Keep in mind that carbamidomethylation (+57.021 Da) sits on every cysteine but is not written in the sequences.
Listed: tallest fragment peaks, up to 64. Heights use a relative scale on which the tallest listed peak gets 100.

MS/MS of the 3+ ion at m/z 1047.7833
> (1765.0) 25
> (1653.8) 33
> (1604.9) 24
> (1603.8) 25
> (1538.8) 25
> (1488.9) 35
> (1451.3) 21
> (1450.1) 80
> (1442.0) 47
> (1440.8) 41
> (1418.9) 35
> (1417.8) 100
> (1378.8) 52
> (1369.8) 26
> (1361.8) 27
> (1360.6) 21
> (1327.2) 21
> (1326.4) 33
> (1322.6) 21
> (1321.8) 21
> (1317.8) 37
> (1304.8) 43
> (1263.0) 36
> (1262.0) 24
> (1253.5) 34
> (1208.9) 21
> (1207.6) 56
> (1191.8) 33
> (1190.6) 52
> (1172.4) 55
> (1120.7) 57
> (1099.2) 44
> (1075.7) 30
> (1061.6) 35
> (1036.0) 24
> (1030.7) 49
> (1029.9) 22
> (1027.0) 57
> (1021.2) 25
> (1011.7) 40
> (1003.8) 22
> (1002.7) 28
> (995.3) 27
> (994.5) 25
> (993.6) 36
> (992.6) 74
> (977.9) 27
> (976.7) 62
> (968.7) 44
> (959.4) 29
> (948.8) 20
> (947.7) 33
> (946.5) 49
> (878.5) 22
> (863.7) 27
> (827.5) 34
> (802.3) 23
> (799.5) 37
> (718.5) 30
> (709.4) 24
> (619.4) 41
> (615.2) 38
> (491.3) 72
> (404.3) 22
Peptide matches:
#1 SERLEALM[+15.9949]DEGGLADCGNSQNCVQSCPK | 99%
Mods: oxidation on M8
Share of listed intensity explained: 60%
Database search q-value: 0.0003
Protein match: Succinate dehydrogenase iron-sulfur subunit (sdhB, P08066)
Organism: Bacillus subtilis
Fragment ions:
404.3,y(3)
491.3,y(4)
619.4,y(5)
709.4,b(13)^2
718.5,y(6)
799.5,b(7)
802.3,b(15)^2
827.5,y(14)^2
878.5,y(7)
946.5,b(8)
976.7,y(18)^2
992.6,y(8)
993.6,y(8) 13C
1002.7,b(19)-H2O^2
1011.7,b(19)^2
1061.6,b(9)
1075.7,b(20)^2
1120.7,y(9)
1172.4,y(21)^2
1190.6,b(10)
1191.8,b(10) 13C
1207.6,y(10)
1262.0,b(23)^2
1304.8,b(12)
1321.8,y(11)
1322.6,y(11) 13C
1326.4,b(24)^2
1369.8,b(25)^2
1378.8,y(12)
1417.8,b(13)
1418.9,b(13) 13C
1488.9,b(14)
1538.8,y(13)
1603.8,b(15)
1604.9,b(15) 13C
1653.8,y(14)

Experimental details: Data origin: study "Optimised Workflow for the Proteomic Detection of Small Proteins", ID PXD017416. The sample under study is from Bacillus subtilis subsp. subtilis str. 168. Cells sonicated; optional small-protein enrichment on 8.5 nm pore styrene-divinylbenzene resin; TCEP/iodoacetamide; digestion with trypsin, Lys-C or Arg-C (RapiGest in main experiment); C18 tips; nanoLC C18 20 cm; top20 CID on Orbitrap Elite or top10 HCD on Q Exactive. The sample: strain: 168 trp+; material: cells (intracellular proteins); extract: Lys-C digest; method: LTQ Orbitrap Elite, CID. The protease here was trypsin. The fragments were produced by CID. Fragment tolerance: 0.5 m/z.